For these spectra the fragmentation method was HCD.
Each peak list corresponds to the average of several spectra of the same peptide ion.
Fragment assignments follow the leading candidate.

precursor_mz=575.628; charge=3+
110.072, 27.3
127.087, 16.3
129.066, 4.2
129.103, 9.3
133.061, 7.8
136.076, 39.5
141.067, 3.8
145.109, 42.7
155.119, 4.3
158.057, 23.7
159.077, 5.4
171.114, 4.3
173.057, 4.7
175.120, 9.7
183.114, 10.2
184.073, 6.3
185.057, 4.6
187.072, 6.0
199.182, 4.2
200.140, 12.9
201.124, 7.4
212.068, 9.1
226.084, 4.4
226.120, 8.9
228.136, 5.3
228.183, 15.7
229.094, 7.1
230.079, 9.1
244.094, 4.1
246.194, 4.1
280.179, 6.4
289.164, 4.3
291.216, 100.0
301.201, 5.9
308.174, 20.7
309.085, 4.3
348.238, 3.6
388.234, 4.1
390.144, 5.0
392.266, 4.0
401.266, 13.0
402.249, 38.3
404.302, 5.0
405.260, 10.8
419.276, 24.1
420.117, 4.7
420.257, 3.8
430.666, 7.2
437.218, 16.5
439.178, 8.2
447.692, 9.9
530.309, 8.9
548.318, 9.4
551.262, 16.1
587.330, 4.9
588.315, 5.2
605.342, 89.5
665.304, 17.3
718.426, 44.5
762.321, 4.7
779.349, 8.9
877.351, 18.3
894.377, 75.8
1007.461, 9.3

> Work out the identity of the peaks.
y1 291.216
y2 419.276
y3 548.318
y4 605.342
y5 718.426
b1 308.174
b2 437.218
b3 551.262
b4 665.304
b5 779.349
b6 894.377
b7 1007.461
y2-H2O 401.266
y2-NH3 402.249
y3-H2O 530.309
y4-H2O 587.330
y4-NH3 588.315
b5-NH3 762.321
b6-NH3 877.351
a1 280.179
internal GE-CO 159.077
internal IG 171.114
internal GE 187.072
internal EN-H2O 226.084
internal NN 229.094
internal ND 230.079
internal EN 244.094
imm. Y 136.076
cleaved tag 145.109

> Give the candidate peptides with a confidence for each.
(itraq4)-YENNNDIIGEQK(itraq4)
Assignment confidence: high, 99%
Other possibilities: none found